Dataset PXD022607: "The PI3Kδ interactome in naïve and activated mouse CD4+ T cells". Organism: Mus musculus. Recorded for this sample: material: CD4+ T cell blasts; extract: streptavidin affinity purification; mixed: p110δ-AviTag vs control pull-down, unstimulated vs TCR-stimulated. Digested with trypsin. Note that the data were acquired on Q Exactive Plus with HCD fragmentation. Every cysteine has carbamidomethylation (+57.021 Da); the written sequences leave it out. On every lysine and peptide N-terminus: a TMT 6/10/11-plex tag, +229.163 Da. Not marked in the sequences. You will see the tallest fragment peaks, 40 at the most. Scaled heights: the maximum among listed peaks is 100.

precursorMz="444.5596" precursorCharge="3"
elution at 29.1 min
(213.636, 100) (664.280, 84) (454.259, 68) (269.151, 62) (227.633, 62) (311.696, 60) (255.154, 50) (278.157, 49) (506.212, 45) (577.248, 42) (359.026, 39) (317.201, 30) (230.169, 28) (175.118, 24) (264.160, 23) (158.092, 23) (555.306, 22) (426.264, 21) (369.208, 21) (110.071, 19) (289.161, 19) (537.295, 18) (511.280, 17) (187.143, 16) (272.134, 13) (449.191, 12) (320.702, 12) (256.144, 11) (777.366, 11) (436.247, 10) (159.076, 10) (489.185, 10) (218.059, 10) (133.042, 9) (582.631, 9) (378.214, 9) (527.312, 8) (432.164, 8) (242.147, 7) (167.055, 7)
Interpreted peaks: {"175.118": "y1", "289.161": "y3", "449.191": "y4", "506.212": "y5", "577.248": "y6", "664.280": "y7", "777.366": "y8", "317.201": "b1", "454.259": "b2", "227.633": "b2 2+", "555.306": "b3", "278.157": "b3 2+", "378.214": "b5 2+", "158.092": "y1-NH3", "272.134": "y3-NH3", "432.164": "y4-NH3", "489.185": "y5-NH3", "436.247": "b2-H2O", "537.295": "b3-H2O", "269.151": "b3-H2O 2+", "369.208": "b5-H2O 2+", "426.264": "a2", "527.312": "a3", "159.076": "SA internal", "218.059": "GC internal", "110.071": "Imm-H", "133.042": "Imm-C(cam)", "230.169": "intact tag"}
Potential peptides:
1. SHTLSAGCGGR	0.99
Mods: only the fixed ones
Molecular formula: C50[13C]4H91N18[15N]O18S
Intensity explained: 68%
Backbone bonds with an ion: 9 of 10
Species: Mus musculus
Measured neutral mass: 1330.657 Da
Order not shown by the fragments: none